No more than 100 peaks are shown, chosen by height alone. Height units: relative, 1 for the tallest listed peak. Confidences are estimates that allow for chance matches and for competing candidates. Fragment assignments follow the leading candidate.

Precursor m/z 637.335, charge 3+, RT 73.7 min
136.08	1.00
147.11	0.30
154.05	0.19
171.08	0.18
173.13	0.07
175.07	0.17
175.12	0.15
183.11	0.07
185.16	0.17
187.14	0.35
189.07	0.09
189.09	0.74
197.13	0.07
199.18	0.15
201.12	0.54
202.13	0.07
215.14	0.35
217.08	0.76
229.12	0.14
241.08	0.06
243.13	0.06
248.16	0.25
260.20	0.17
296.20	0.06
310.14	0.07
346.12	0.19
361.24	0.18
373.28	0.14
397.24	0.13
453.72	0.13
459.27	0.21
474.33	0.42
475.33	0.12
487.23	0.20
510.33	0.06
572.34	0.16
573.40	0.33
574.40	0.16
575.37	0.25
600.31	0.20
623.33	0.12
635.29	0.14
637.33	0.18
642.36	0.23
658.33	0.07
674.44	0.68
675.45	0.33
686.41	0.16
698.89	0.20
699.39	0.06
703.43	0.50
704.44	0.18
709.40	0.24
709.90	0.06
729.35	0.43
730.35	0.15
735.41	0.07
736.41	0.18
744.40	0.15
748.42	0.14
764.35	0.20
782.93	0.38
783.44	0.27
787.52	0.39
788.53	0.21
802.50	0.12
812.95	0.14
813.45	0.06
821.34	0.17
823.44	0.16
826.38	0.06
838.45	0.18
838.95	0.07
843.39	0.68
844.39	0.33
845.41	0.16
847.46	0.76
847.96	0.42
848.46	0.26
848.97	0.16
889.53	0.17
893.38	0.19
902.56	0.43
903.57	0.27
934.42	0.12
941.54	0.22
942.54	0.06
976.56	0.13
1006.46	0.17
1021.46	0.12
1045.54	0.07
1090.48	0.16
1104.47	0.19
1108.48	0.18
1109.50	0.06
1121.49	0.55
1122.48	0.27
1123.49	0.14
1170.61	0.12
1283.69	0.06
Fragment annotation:
147.11 y1
248.16 y2
361.24 y3
474.33 y4
575.37 y5
703.43 y6
802.50 y7
889.53 y8
976.56 y9
709.40 y13(2+)
782.93 y14(2+)
847.46 y15(2+)
217.08 b2
346.12 b3
821.34 b7
934.42 b8
1021.46 b9
1108.48 b10
686.41 y6-17
838.45 y15-18(2+)
1090.48 b10-18
189.09 a2
637.33 parent(3+)
475.33 y4+i
704.44 y6+i
709.90 y13(2+)+i
783.44 y14(2+)+i
838.95 y15-18(2+)+i
847.96 y15(2+)+i
848.46 y15(2+)+2i
1109.50 b10+i
Possible peptides:
- SEEFGRDLSSVQTLLTK - very strong, 99%
Modifications: none
Explained intensity: 36%
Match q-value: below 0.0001
Neutral mass: 1908.983 Da
Residues whose order the peaks leave open: S1-E2, G5-D7

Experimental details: The sample comes from Nasonia vitripennis. The enzyme used for digestion was trypsin. Acquired on Q Exactive HF.